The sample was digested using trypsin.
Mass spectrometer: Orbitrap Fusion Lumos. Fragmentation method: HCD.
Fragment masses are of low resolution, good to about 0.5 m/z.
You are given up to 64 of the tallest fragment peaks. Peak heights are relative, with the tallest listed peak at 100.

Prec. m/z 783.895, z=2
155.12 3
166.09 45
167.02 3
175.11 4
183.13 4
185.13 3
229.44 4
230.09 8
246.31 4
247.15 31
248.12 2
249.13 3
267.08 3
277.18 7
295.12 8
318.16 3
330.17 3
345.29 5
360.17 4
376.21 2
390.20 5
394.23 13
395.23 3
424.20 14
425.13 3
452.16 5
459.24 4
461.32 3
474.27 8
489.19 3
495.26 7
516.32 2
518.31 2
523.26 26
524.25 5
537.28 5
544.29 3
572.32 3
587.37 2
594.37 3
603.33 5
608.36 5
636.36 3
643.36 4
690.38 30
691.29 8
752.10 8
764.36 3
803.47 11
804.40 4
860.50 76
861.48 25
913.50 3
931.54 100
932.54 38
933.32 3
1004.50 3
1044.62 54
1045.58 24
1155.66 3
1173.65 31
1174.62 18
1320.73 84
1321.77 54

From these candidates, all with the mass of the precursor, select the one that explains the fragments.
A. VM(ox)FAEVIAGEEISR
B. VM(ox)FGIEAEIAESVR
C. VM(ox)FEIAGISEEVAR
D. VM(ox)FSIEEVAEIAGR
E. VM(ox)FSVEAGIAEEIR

Answer: C

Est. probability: 0.99
Ions assigned:
mz,ion
931.54,y9
1320.73,y12
860.50,y8
1044.62,y10
932.54,y9+i
247.15,b2
1173.65,y11
690.38,y6
523.26,b4
861.48,y8+i
1045.58,y10+i
1174.62,y11+i
394.23,b3
803.47,y7
691.29,y6+i
230.09,b2-17
474.27,y4
495.26,a4
345.29,y3
603.33,y5
608.36,a5
524.25,b4+i
175.11,y1
246.31,y2
804.40,y7+i
913.50,y9-18
395.23,b3+i
636.36,b5
1155.66,y11-18
764.36,b7
376.21,b3-18
587.37,y11^2